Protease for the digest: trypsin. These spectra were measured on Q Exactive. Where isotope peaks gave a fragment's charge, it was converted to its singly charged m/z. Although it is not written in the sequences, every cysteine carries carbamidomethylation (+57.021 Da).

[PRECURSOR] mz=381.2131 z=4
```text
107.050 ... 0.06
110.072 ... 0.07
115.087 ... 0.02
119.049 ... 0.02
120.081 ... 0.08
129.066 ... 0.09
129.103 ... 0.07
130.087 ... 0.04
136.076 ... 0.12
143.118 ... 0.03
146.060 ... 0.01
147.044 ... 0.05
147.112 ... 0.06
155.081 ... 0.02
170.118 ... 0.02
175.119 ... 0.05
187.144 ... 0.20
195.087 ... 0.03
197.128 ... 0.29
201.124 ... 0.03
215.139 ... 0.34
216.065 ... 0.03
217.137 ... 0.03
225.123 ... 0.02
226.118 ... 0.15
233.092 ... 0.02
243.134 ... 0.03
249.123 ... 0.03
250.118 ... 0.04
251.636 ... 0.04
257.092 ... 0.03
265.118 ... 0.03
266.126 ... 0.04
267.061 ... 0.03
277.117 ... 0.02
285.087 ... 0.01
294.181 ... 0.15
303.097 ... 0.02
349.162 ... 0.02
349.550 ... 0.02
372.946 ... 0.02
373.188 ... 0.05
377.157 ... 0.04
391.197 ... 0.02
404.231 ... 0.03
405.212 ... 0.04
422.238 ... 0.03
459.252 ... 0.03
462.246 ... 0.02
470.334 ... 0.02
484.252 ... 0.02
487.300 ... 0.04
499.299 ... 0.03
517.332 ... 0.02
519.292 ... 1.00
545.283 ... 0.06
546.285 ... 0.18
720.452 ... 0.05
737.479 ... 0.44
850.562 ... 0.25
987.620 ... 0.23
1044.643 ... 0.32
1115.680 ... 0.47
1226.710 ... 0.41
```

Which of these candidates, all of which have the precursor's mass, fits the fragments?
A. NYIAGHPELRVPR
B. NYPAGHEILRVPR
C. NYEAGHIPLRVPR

Final answer: C, NYEAGHIPLRVPR. Matched fragment ions of the b and y series: 2 for A, 1 for B and 6 for C.

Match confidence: 0.99
Ion assignments: {"y1 +R": 175.119, "y6": 737.479, "y7 +I": 850.562, "y8 +H": 987.620, "y9 +G": 1044.643, "y10 +A": 1115.680, "y6-NH3": 720.452, "y11-H2O": 1226.710, "a2": 250.118, "internal AGH": 266.126, "immonium H": 110.072, "immonium Y": 136.076}